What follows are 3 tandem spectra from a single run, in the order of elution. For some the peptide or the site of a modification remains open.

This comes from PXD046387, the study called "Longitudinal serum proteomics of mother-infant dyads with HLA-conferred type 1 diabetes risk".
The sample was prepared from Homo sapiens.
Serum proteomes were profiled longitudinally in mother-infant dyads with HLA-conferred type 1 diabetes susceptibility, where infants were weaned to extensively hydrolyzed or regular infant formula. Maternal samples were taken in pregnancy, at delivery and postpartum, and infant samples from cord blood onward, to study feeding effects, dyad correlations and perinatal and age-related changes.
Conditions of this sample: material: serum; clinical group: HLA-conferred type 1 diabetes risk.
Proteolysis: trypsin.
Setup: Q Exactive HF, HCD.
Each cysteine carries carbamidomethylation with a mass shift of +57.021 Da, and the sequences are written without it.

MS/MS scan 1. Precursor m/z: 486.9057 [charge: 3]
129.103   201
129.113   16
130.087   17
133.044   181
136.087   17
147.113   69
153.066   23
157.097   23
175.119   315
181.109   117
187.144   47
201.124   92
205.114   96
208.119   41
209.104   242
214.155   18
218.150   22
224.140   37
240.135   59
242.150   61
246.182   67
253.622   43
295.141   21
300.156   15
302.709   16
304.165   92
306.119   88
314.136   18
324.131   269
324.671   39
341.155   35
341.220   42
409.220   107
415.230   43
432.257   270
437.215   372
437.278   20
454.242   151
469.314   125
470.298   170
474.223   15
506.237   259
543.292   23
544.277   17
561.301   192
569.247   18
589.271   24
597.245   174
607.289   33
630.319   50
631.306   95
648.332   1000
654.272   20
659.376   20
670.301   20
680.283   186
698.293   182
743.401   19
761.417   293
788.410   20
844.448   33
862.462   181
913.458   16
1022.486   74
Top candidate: HADICTLSEKER
Probability: 99%
Runners-up: n/a
Share of listed intensity explained: 73%
Bond coverage: 10 of 11
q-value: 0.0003
Measured neutral mass: 1457.695 Da
Residues the ladder does not order: H1-A2
Matched peaks: 129.113 [immonium R]; 133.044 [immonium C(cam)]; 175.119 [y1]; 181.109 [a2]; 201.124 [internal LS]; 208.119 [y3-NH3(2+)]; 209.104 [b2]; 300.156 [internal ADI]; 304.165 [y2]; 306.119 [b3-H2O]; 324.131 [b3]; 324.671 [y5(2+)]; 409.220 [a4]; 415.230 [y3-NH3]; 432.257 [y3]; 437.215 [b4]; 474.223 [internal SEKE]; 543.292 [y4-H2O]; 544.277 [y4-NH3]; 561.301 [y4]; 569.247 [a5]; 597.245 [b5]; 630.319 [y5-H2O]; 631.306 [y5-NH3]; 648.332 [y5]; 670.301 [a6]; 680.283 [b6-H2O]; 698.293 [b6]; 743.401 [y6-H2O]; 761.417 [y6]; 844.448 [y7-H2O]; 862.462 [y7]; 1022.486 [y8]

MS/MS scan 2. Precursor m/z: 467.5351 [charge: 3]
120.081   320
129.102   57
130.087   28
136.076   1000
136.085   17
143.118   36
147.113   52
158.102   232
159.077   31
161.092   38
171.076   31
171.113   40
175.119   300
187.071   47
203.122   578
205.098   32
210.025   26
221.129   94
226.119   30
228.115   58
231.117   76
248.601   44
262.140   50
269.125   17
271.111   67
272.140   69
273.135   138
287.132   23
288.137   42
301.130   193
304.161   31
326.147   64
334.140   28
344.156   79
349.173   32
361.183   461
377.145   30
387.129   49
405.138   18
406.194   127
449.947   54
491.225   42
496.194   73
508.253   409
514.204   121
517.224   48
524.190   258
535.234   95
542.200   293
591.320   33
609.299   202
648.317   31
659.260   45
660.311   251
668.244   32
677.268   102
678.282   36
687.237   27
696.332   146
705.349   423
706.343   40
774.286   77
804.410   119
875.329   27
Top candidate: HYD[-18.0106]GSYSTFGER
Probability: 70%
Runners-up: HYDGS[-18.0106]YSTFGER 15%
Positional isomers that this scan does not fully resolve.
Measured neutral mass: 1399.583 Da
Matched peaks under the best match: 120.081 [immonium F]; 136.076 [immonium Y]; 159.077 [internal GE-CO]; 175.119 [y1]; 187.071 [internal GE]; 205.098 [internal FG]; 273.135 [a2]; 287.132 [y2-NH3]; 301.130 [b2]; 304.161 [y2]; 334.140 [internal FGE]; 344.156 [y3-NH3]; 361.183 [y3]; 405.138 [internal YD[-18.0106]GS]; 491.225 [y4-NH3]; 508.253 [y4]; 514.204 [a5]; 524.190 [b5-H2O]; 542.200 [b5]; 609.299 [y5]; 696.332 [y6]; 774.286 [b7-H2O]; 875.329 [b8-H2O]

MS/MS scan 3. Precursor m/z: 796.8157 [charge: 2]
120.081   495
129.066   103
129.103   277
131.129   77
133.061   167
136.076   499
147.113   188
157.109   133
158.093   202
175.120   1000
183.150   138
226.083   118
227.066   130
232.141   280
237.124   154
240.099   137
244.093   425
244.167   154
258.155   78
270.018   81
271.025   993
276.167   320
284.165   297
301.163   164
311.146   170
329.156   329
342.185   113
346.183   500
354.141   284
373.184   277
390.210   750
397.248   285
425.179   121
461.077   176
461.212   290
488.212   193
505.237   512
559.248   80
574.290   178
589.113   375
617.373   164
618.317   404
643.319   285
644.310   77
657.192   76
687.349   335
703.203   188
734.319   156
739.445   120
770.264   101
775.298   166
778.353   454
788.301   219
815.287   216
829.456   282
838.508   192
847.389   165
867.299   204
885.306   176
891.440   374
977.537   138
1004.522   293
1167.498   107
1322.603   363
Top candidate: DQYELLCLDNTR, carrying an iron(III) ion in place of three protons (+52.911 Da) at an undetermined site
Probability: 90%
Runners-up: n/a
Measured neutral mass: 1591.617 Da
Matched peaks: 136.076 [immonium Y]; 157.109 [y1-H2O]; 158.093 [y1-NH3]; 175.120 [y1]; 226.083 [b2-H2O]; 227.066 [b2-NH3]; 244.093 [b2]; 258.155 [y2-H2O]; 276.167 [y2]; 373.184 [y3-NH3]; 390.210 [y3]; 488.212 [y4-NH3]; 505.237 [y4]; 589.113 [b4]; 618.317 [y5]; 778.353 [y6]; 788.301 [parent-NH3(2+)]; 815.287 [b6]; 891.440 [y7]; 1004.522 [y8]